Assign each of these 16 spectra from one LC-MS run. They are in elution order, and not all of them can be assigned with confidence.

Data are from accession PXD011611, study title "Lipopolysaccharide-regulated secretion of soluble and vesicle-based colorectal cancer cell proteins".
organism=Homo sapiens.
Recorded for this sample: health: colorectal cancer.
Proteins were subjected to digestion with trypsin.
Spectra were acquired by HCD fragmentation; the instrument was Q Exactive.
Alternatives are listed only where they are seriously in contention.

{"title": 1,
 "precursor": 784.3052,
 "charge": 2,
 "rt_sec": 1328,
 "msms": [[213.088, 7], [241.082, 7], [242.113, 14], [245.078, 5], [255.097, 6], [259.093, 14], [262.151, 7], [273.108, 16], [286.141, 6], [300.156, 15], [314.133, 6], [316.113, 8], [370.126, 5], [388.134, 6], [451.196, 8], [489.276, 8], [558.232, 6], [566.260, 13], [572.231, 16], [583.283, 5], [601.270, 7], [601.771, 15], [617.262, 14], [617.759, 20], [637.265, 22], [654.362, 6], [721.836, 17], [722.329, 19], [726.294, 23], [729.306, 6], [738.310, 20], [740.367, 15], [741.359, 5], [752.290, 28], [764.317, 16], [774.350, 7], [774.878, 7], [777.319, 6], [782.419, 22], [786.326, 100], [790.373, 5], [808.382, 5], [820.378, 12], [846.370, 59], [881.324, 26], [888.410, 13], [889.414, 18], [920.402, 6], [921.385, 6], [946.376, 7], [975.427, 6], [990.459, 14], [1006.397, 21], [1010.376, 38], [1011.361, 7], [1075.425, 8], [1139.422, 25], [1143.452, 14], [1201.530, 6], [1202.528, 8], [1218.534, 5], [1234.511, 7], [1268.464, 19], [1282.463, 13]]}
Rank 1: GVE(+14.02)EEEEDGEM(+15.99)RE (70%) / GVEE(+14.02)EEEDGEM(+15.99)RE (15%)
These differ only in where the modification sits.
From protein: Small nuclear ribonucleoprotein F (SNRPF, P62306)
Position in protein: 74-86
Organism: Homo sapiens
Assigned peaks (first sequence):
300.16: b3
370.13: int(EEE-H2O)
388.13: int(EEE)
451.20: y3
637.27: y5
752.29: y6
881.32: y7
946.38: y8-CH4SO
1010.38: y8
1075.43: y9-CH4SO
1139.42: y9
1268.46: y10

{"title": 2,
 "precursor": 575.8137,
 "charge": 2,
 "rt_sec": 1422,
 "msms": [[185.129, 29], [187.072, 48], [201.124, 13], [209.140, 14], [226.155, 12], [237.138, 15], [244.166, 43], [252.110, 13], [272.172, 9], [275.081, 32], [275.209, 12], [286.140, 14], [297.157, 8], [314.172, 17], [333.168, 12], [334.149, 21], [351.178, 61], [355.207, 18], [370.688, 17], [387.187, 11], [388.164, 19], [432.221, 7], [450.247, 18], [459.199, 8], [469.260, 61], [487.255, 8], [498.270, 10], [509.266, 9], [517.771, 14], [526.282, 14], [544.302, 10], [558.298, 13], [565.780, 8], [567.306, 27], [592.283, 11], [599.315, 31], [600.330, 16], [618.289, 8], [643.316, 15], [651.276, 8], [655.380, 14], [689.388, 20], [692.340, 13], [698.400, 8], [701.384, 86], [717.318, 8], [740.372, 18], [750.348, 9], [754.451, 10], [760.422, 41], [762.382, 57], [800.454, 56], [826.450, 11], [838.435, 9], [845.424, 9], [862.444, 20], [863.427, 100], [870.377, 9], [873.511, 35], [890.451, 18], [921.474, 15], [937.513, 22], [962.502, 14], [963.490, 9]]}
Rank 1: VNHVTLS(+27.99)QPK (85%)
Mods: formylation on S7
From protein: Beta-2-microglobulin (B2M, P61769)
Position in protein: 102-111
Organism: Homo sapiens
Stretches of unproven order: S7-Q8, P9-K10
Assigned peaks:
226.16: y2-H2O
244.17: y2
333.17: b3-H2O
334.15: b3-NH3
351.18: b3
450.25: b4
469.26: y8^2
487.26: y4
517.77: y9-NH3^2
526.28: y9^2
567.31: p-NH3^2
600.33: y5
701.38: y6
762.38: b7-NH3
800.45: y7
937.51: y8

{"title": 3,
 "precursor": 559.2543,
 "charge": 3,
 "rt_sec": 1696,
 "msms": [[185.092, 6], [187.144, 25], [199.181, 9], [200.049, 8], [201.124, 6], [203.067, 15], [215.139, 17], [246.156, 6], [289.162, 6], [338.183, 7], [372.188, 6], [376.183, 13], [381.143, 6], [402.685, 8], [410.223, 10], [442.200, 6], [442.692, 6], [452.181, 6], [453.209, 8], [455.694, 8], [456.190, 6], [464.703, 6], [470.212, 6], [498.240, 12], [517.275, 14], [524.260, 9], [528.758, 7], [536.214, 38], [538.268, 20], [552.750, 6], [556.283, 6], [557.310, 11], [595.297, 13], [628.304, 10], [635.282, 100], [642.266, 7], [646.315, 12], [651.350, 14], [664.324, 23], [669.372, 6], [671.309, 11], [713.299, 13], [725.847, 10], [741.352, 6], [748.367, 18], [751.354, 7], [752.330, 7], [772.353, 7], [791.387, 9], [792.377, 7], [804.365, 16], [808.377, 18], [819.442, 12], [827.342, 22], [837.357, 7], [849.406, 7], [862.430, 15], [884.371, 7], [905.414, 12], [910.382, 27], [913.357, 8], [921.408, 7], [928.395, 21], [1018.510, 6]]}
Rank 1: FNAHGDANTIVC(+57.02)NS(+27.99)K (90%)
Mods: carbamidomethylation on C12 and formylation on S14
From protein: Galectin-1 (LGALS1, P09382)
Position in protein: 50-64
Organism: Homo sapiens
Stretches of unproven order: F1-H4, G5-D6, N13-K15
Assigned peaks:
376.18: y3
455.69: b9-H2O^2
456.19: b9-NH3^2
464.70: b9^2
470.21: b4
536.21: y4
635.28: y5
642.27: b6
713.30: b7
748.37: y6
827.34: b8
849.41: y7
910.38: b9-H2O
928.40: b9

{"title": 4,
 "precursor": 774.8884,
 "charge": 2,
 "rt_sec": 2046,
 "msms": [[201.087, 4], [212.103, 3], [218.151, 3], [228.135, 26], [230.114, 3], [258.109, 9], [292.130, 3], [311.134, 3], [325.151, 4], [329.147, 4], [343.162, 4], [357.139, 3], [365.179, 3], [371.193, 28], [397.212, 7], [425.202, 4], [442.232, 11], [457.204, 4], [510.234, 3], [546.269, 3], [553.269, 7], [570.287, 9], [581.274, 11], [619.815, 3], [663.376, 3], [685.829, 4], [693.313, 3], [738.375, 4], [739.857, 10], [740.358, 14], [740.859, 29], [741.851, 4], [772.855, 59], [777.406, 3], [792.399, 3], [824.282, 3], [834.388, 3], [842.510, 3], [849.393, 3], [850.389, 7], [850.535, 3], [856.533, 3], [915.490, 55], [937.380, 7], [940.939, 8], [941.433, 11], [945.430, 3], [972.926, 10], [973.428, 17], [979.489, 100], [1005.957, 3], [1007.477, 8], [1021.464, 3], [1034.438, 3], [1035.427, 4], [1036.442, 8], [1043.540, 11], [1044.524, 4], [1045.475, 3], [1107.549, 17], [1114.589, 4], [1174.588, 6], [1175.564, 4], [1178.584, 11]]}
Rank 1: LNE(+14.02)AQPSTIATSM(+15.99)R (40%)
Assigned peaks:
228.14: b2
311.13: int(NE(+14.02)A-H2O)
325.15: int(E(+14.02)AQ-H2O)
329.15: int(NE(+14.02)A)
343.16: int(E(+14.02)AQ)
371.19: b3
425.20: b4-NH3
442.23: b4
457.20: int(NE(+14.02)AQ)
510.23: y4
570.29: b5
581.27: y5
915.49: y9-CH4SO
979.49: y9
1107.55: y10
1114.59: y11-CH4SO
1178.58: y11

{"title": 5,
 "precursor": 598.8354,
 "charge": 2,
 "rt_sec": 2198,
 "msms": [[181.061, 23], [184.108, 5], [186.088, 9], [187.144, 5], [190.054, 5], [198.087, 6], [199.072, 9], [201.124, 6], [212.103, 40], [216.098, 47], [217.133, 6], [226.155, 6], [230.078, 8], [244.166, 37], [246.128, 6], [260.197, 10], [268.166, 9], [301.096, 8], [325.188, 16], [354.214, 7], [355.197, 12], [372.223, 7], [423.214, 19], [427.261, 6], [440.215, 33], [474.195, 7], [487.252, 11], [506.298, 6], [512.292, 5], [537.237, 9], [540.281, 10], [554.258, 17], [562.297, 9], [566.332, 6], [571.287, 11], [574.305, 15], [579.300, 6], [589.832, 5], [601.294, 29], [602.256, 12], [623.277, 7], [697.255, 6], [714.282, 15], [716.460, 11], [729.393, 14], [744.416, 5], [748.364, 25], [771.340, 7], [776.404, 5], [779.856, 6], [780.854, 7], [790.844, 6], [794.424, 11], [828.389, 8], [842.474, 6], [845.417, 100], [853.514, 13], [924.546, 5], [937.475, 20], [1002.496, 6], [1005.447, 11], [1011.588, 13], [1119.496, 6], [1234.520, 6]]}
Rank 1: GQSAHSLLE(+14.02)IK (40%)
Assigned peaks:
186.09: b2
260.20: y2
427.26: y7^2
506.30: y9^2
589.83: p-H2O^2
716.46: y6
776.40: b8-H2O
794.42: b8
853.51: y7
924.55: y8
937.48: b9
1011.59: y9

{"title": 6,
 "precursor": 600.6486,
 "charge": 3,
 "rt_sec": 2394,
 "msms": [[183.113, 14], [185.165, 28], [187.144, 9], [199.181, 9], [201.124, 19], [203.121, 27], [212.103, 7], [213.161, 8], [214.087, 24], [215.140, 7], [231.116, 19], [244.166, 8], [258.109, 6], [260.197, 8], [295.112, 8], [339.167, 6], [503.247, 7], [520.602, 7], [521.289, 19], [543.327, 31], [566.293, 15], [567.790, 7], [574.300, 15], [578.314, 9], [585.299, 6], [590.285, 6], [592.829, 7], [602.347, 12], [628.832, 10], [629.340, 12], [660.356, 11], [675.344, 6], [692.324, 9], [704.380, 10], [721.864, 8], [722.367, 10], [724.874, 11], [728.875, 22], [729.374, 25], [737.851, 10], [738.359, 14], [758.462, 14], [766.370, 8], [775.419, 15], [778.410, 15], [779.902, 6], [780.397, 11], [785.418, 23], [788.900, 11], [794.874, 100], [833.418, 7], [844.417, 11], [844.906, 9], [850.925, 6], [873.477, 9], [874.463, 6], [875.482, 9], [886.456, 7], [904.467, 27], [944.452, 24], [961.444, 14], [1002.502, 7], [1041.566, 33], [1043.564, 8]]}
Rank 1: VMLGE(+14.02)TNPADSKPGTIR (85%)
Mods: methylation on E5
Stretches of unproven order: G4-E5, P8-A9, S11-K12, P13-R17
Assigned peaks:
203.12: a2
231.12: b2
521.29: y10^2
543.33: y5
578.31: y11^2
628.83: y12^2
629.34: y12^2 isotope
728.88: y14^2
729.37: y14^2 isotope
758.46: y7
785.42: y15^2
850.93: y16^2
873.48: y8
1041.57: y10

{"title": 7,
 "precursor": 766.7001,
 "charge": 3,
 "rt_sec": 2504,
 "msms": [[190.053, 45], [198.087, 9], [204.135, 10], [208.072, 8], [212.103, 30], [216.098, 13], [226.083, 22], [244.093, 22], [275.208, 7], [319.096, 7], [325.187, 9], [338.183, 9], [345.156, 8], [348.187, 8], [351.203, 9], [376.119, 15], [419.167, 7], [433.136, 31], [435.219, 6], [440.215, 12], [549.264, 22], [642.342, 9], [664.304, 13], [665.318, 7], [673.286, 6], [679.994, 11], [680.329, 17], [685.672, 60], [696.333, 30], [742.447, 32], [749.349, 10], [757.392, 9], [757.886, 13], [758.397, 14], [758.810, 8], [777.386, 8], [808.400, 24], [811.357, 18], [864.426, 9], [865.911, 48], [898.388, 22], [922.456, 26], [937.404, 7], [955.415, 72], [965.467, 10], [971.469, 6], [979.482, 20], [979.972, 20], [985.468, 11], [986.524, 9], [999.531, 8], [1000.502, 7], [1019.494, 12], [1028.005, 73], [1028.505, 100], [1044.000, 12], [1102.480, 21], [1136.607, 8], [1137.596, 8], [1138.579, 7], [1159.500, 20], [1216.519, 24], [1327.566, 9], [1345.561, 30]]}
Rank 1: (+27.99)-SQPNLDTC(+57.02)AFHEQPELQKK (45%) / S(+27.99)QPNLDTC(+57.02)AFHEQPELQKK (45%)
These differ only in where the modification sits.
Assigned peaks (first sequence):
216.10: a2
226.08: b2-H2O
244.09: b2
275.21: y2
325.19: int(PNL)
440.22: int(PNLD)
642.34: y10^2
685.67: y17^3
742.45: y6
808.40: y13^2
865.91: y14^2
922.46: y15^2
979.48: y16^2
1019.49: y17-NH3^2
1028.01: y17^2
1028.51: y17^2 isotope
1136.61: y9

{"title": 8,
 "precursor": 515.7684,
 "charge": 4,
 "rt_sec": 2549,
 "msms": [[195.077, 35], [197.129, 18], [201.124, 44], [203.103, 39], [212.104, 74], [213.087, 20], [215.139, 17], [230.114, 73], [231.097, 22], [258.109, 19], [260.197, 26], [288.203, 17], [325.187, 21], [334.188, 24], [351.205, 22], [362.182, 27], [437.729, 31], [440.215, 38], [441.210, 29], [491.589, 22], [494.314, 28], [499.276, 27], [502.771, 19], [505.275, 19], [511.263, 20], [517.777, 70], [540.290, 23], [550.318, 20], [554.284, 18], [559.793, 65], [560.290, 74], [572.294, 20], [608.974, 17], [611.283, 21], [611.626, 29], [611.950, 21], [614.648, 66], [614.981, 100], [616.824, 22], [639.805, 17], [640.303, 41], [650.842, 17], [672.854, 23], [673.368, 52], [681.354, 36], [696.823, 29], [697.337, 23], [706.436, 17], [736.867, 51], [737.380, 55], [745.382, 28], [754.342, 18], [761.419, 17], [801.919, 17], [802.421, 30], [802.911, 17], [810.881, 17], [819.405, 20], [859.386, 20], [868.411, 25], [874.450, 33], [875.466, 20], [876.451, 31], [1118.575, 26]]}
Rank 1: SIQEIQELDKDDE(+14.02)SLRK (65%) / SIQEIQELDKDDESLR(+14.02)K (10%) / SIQEIQELDKDD(+14.02)ESLRK (10%)
These differ only in where the modification sits.
From protein: Rho GDP-dissociation inhibitor 1 (ARHGDIA, P52565)
Position in protein: 34-50
Organism: Homo sapiens
Assigned peaks (first sequence):
201.12: b2
440.22: b4-H2O
502.77: y8^2
511.26: p-H2O^4
554.28: b5-NH3
560.29: y9^2
616.82: y10^2
681.35: y11^2
736.87: y12-NH3^2
745.38: y12^2
761.42: y6
801.92: y13^2
802.42: y13^2 isotope
876.45: y7

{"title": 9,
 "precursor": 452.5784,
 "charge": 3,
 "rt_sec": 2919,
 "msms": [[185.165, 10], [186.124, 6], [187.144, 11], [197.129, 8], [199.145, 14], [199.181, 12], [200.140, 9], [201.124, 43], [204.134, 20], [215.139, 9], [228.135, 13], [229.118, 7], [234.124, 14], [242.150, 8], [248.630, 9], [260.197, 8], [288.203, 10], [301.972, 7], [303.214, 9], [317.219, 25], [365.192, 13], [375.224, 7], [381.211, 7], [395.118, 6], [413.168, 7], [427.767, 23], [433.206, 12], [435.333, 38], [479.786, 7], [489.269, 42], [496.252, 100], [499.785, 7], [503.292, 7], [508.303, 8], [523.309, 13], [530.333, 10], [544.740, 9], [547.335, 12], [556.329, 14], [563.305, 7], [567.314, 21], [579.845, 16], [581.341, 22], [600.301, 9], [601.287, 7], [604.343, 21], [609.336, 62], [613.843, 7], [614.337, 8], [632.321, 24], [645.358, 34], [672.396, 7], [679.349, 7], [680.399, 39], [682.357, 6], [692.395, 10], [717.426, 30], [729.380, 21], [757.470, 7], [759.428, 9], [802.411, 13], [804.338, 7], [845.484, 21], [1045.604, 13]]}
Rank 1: EDLRLPE(+14.02)GDLGK (85%)
Mods: methylation on E7
Stretches of unproven order: R4-L5, G8-D9, G11-K12
Assigned peaks:
186.12: y2-H2O
204.13: y2
248.63: b4-H2O^2
317.22: y3
365.19: y7^2
413.17: int(PE(+14.02)GD)
489.27: y5
496.25: b4-H2O
499.79: y9^2
556.33: y10^2
609.34: b5-H2O
613.84: y11^2
632.32: y6
729.38: y7

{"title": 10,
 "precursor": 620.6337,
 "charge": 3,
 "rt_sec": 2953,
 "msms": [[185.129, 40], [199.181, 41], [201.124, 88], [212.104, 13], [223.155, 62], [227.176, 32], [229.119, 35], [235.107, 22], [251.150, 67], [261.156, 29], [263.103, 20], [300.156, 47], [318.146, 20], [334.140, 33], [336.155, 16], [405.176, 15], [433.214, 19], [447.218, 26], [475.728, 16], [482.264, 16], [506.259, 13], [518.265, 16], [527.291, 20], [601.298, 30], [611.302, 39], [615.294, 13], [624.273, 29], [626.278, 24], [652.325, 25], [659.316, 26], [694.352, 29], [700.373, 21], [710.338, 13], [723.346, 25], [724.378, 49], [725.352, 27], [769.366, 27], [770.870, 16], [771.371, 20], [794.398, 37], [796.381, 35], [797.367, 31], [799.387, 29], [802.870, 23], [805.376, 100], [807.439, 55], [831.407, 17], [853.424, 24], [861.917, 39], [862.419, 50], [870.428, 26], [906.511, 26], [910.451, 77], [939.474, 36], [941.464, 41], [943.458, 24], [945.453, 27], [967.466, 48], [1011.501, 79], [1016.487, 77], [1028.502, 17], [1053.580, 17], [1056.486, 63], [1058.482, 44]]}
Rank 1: HLYTSGPHGLSS(+27.99)C(+57.02)FLR (35%)
Assigned peaks:
223.16: a2
251.15: b2
447.22: b8^2
475.73: b9^2
601.30: y10^2
659.32: b6
710.34: y5
797.37: y6
805.38: y14^2
861.92: y15^2
862.42: y15^2 isotope
910.45: y7
967.47: y8

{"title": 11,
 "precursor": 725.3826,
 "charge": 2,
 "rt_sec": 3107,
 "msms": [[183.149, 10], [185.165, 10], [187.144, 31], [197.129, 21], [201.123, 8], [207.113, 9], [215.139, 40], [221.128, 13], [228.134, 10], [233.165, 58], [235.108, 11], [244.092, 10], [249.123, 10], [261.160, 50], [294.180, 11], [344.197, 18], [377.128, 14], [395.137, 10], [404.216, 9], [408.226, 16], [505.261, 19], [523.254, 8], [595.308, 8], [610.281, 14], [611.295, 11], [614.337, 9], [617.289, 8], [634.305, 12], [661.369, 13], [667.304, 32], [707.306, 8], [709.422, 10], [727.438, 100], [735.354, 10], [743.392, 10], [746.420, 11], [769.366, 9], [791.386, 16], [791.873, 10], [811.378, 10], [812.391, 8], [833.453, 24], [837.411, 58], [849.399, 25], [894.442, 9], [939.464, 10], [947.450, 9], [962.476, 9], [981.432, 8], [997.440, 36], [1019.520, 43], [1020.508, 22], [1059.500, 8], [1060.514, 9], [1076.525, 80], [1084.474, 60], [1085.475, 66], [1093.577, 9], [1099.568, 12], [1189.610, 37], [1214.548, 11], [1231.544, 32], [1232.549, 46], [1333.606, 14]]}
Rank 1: LFIGGLNTETNE(+14.02)K (85%)
Mods: methylation on E12
Stretches of unproven order: L1-F2, N11-K13
Assigned peaks:
228.13: int(IGG)
233.17: a2
261.16: b2
404.22: y3
505.26: y4
595.31: y11^2
634.31: y5
735.35: y6
849.40: y7
962.48: y8
1059.50: y10-NH3
1076.53: y10
1189.61: y11

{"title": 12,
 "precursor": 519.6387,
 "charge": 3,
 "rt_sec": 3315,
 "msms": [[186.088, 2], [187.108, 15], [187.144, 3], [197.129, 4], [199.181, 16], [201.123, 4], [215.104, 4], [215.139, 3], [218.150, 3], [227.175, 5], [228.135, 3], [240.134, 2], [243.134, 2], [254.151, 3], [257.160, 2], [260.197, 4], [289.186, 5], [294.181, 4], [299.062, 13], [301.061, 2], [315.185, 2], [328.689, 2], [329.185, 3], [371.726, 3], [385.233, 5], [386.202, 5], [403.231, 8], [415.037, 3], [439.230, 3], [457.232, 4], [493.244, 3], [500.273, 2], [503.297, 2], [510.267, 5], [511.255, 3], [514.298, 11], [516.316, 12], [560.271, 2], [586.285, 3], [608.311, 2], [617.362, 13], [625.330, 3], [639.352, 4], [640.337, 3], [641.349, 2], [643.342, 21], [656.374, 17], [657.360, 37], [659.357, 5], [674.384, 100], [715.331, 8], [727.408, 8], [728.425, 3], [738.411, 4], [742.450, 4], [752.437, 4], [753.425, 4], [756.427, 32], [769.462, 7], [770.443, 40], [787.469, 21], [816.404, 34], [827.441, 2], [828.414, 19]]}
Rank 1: KQSLGE(+14.02)LIGTLNAAK (90%)
Mods: methylation on E6
From protein: Triosephosphate isomerase (TPI1, P60174)
Position in protein: 19-33
Organism: Homo sapiens
Stretches of unproven order: K1-Q2, S3-G5, A14-K15
Assigned peaks:
186.09: int(NA)
187.14: int(TL-CO)
197.13: int(TL-H2O)
199.18: int(LI-CO)
201.12: y2-NH3
215.14: int(TL)
218.15: y2
227.18: int(LI)
228.14: int(LN)
240.13: b2-NH3
257.16: b2
289.19: y3
328.69: y7-H2O^2
329.19: b6^2
385.23: y8-H2O^2
386.20: y4-NH3
403.23: y4
514.30: b5
516.32: y5
617.36: y6
639.35: b6-H2O
640.34: b6-NH3
656.37: y7-H2O
657.36: b6
674.38: y7
742.45: a7
752.44: b7-H2O
753.43: b7-NH3
769.46: y8-H2O
770.44: b7
787.47: y8

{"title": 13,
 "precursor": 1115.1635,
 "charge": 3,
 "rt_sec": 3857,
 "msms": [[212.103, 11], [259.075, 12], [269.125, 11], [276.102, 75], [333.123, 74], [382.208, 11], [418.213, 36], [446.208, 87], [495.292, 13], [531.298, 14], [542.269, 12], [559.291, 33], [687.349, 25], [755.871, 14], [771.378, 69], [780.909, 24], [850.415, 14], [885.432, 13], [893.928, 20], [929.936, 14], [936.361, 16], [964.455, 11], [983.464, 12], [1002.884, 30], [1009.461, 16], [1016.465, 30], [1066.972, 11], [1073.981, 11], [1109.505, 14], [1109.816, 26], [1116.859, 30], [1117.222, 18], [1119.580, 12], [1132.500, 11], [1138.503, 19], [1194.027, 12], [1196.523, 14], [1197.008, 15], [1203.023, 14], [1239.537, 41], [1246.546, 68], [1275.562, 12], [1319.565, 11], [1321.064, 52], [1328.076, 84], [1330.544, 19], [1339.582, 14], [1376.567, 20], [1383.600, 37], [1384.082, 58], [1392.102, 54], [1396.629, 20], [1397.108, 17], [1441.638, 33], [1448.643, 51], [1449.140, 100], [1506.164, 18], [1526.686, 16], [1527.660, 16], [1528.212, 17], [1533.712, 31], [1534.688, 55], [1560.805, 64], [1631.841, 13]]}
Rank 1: unassigned

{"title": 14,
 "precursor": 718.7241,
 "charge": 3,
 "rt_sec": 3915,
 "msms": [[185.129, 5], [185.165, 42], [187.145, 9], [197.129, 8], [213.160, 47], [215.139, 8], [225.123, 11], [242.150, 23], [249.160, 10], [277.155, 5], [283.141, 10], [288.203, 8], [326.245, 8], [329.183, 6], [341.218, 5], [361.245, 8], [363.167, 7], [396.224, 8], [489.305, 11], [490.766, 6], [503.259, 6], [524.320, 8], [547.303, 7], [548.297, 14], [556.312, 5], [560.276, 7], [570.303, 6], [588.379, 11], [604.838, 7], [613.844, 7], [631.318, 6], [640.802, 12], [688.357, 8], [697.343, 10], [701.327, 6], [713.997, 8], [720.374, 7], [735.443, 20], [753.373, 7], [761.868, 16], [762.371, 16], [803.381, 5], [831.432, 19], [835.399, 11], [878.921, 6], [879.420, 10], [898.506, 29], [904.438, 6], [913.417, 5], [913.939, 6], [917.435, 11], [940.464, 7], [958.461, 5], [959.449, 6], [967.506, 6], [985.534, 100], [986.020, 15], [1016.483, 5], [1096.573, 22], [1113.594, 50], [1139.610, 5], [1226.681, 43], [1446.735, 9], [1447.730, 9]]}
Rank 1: ALPGQLKPFET(+27.99)LLSQNQGGK (35%)
Assigned peaks:
185.13: b2
503.26: y5
631.32: y6
701.33: y7-NH3
831.43: y8
967.51: b18-NH3^2
985.53: y18^2
1446.74: y13
1447.73: y13 isotope

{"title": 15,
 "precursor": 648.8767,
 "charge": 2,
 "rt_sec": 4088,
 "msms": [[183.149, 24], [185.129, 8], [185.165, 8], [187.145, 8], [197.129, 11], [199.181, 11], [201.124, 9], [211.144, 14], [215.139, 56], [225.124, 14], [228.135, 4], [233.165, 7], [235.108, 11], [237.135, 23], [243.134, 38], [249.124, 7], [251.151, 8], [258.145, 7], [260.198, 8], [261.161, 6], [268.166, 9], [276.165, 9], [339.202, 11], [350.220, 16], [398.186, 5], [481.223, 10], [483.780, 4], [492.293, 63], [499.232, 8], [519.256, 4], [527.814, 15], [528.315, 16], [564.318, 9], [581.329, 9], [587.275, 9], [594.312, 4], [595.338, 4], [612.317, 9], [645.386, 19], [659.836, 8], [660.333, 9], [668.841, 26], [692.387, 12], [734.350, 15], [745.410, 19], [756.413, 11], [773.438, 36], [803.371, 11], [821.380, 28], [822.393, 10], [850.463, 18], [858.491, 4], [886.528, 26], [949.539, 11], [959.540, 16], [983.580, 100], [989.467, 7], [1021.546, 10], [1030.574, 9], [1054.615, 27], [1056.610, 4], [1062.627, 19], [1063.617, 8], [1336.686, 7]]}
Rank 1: ELAPLQE(+14.02)LIEK (80%) / ELAPLQELIE(+14.02)K (5%)
These differ only in where the modification sits.
Assigned peaks (first sequence):
183.15: int(PL-CO)
185.13: int(LA)
211.14: int(PL)
215.14: a2
225.12: b2-H2O
243.13: b2
258.15: y2-H2O
339.20: int(PLQ)
483.78: y8-NH3^2
492.29: y8^2
527.81: y9^2
528.32: y9^2 isotope
645.39: y5
756.41: y6-NH3
773.44: y6
886.53: y7
983.58: y8
1054.62: y9

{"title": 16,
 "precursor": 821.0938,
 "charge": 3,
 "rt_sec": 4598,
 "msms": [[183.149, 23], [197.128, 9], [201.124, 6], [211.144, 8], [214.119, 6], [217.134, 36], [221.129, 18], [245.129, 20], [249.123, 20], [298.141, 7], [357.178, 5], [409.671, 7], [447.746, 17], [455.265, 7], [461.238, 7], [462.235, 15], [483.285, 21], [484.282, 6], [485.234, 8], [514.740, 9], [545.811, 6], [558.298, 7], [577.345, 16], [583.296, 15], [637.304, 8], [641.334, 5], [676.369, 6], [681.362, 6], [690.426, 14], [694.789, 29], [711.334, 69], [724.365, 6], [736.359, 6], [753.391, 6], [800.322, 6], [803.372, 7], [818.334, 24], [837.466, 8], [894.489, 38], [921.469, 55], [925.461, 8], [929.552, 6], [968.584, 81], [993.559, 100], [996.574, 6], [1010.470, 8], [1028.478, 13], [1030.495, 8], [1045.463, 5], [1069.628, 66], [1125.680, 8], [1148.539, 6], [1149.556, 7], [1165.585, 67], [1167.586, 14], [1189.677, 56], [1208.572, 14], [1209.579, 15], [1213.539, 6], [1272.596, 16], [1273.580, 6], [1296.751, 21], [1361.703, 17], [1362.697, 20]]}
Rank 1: AVVHGILM(+15.99)GVPVPFPIP(+15.99)EPDGC(+57.02)K (15%) / AVVHGILM(+15.99)GVPVPFPIPEP(+15.99)DGC(+57.02)K (15%)
These differ only in where the modification sits.
Assigned peaks (first sequence):
409.67: y7^2
447.75: b9^2
455.27: int(PFPI)
514.74: y9^2
545.81: b11^2
577.35: b6
690.43: b7
800.32: y7-H2O
818.33: y7
837.47: b8
894.49: b9
929.55: b10-CH4SO
993.56: b10
1010.47: y9-H2O
1028.48: y9
1125.68: b12-CH4SO
1189.68: b12
1272.60: y11